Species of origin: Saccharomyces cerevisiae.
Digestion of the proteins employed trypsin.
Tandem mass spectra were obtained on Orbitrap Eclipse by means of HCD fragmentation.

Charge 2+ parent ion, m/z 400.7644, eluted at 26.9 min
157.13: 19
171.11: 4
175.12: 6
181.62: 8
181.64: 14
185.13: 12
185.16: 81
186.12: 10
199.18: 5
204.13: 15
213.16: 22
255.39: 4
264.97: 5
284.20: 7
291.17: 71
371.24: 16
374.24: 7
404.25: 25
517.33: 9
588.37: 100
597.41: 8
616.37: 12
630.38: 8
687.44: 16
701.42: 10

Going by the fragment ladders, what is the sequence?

A neutral mass of 799.514 Da follows from the precursor at m/z 400.7644 with charge 2+.

y-ion ladder, read starting at the C-terminus, from H2O plus a proton (19.018):
y2 204.13: +185.11 = perhaps G + K (order unknown)
y3 291.17: +87.04 = S
y4 404.25: +113.08 = L/I
y5 517.33: +113.08 = L/I
y6 588.37: +71.04 = A
y7 687.44: +99.07 = V
Beyond the last y ion, up to the whole peptide (MH+): 113.08 = L/I

b series (read from the N-terminus; start 1.007, a proton):
b2 213.16: +212.15 = perhaps L/I + V (order unknown)
b3 284.20: +71.04 = A

Combined: LVALLS[185.11 Da]. These steps give only the mass of each gap. Any L could be I.

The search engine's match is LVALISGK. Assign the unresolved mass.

Gap 185.11 -> GK (185.116)
Total: 799.517 Da calculated, 799.514 Da from the precursor.

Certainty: firm
Fragment ions: 157.13 (int AL-CO), 171.11 (int VA), 185.13 (int AL), 185.16 (a2), 186.12 (y2-H2O), 204.13 (y2), 213.16 (b2), 284.20 (b3), 291.17 (y3), 404.25 (y4), 517.33 (y5), 588.37 (y6), 687.44 (y7)